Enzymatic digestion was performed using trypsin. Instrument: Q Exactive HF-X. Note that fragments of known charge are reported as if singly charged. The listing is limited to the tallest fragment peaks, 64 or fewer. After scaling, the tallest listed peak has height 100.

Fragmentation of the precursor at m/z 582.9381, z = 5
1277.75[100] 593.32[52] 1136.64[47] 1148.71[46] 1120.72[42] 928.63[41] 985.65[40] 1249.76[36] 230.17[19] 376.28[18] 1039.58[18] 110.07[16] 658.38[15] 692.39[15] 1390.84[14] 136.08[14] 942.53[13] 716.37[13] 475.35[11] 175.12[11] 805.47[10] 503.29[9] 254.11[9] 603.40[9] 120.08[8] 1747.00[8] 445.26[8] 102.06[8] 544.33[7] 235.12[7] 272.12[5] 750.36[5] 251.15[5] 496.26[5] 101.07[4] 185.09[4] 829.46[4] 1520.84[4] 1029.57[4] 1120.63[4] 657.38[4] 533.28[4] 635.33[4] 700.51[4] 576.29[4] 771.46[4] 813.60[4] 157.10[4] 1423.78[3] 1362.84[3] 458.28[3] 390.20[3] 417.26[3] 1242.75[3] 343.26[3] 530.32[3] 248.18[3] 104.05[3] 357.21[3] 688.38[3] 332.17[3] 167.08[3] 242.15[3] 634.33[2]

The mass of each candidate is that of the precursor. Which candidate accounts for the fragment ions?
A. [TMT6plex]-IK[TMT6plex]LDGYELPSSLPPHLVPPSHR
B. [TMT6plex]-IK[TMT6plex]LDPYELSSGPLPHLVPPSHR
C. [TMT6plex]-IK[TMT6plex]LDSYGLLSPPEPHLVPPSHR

[TMT6plex]-IK[TMT6plex]LDGYELPSSLPPHLVPPSHR, listed as A. Matched b and y ions by option: 18 for A, 11 for B and 11 for C.

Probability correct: 99%
Assigned peaks:
102.06  immonium E
110.07  immonium H
136.08  immonium Y
157.10  internal-PS-CO
167.08  internal-PS-H2O
175.12  y1
185.09  internal-PS
230.17  intact tag
235.12  internal-PH
251.15  internal-HL
254.11  internal-PSS-H2O
272.12  internal-PSS
332.17  internal-PPH
343.26  b1
445.26  internal-LPPH
496.26  y4
544.33  internal-PPHLV
576.29  y5-NH3
593.32  y5
692.39  y6
700.51  b2
805.47  y7
813.60  b3
928.63  b4
942.53  y8
985.65  b5
1039.58  y9
1120.72  a6
1136.64  y10
1148.71  b6
1249.76  a7
1277.75  b7
1362.84  a8
1390.84  b8
1423.78  y13
1520.84  y14